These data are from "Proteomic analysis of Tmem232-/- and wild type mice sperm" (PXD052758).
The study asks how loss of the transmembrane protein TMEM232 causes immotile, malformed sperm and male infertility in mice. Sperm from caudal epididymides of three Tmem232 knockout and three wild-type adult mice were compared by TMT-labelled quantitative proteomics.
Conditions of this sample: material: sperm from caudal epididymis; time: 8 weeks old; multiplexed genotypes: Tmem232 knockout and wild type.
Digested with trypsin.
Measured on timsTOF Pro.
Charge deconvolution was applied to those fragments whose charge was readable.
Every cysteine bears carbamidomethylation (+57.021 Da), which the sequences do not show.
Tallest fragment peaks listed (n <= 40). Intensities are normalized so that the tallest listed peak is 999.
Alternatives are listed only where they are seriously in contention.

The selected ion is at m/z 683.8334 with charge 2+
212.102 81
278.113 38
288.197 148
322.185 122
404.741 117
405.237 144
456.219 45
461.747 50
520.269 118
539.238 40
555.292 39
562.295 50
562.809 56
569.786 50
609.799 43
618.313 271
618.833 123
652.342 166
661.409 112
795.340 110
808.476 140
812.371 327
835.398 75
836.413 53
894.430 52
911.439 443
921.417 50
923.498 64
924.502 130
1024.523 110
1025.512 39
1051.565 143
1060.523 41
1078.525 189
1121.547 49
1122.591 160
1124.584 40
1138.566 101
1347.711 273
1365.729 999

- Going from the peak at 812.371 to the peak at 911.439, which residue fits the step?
  The difference is 99.068, which corresponds to valine (V), residue mass 99.068.

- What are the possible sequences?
  MPNIVCSKDFR
Confidence: 0.99

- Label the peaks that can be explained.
  322.19 [y2], 652.34 [y5], 812.37 [y6], 911.44 [y7], 1024.52 [y8], 1138.57 [y9], 569.79 [y9(2+)], 618.31 [y10(2+)], 555.29 [b5], 795.34 [y6-NH3], 1121.55 [y9-NH3], 609.80 [y10-NH3(2+)]

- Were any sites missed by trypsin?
  Uncut after K8; total 1.

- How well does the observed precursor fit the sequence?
  Using the theoretical m/z of 683.8339, one obtains an error of -0.8 ppm.